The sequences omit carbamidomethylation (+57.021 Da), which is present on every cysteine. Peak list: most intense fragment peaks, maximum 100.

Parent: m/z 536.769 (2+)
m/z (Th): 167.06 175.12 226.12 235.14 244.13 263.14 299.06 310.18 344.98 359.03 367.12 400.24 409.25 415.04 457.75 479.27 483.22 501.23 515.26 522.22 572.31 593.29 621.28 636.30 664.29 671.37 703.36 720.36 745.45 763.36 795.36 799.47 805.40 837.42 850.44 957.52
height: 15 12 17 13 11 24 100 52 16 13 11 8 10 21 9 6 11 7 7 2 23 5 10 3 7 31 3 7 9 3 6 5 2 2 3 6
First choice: [+43.0058]-DDKVYVYK
Match probability: 85%
Other possibilities: n/a
Formula: C49H73N11O16 | Monoisotopic mass: 1071.5237 Da | Share of listed intensity explained: 34% | Bonds covered: 6 of 7 | Protein match: Hemopexin (hpxa, A0A1S3PQV6) | Residues: 324-331 | Organism: Salmo salar | Observed mass: 1071.523 Da
Peak annotations: 310.18 y2, 400.24 y6^2+, 409.25 y3, 457.75 y7^2+, 483.22 b4-18, 501.23 b4, 572.31 y4, 636.30 a5, 664.29 b5, 671.37 y5, 763.36 b6, 799.47 y6

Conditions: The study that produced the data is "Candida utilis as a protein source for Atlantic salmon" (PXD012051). Sampled organism(s): Salmo salar. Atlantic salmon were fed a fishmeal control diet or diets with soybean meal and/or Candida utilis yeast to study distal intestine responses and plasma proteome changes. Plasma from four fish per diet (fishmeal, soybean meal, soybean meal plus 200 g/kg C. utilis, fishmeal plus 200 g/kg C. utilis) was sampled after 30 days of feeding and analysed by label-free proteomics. Recorded for this sample: material: blood plasma. Digestion: trypsin. The mass spectrometer was Q Exactive.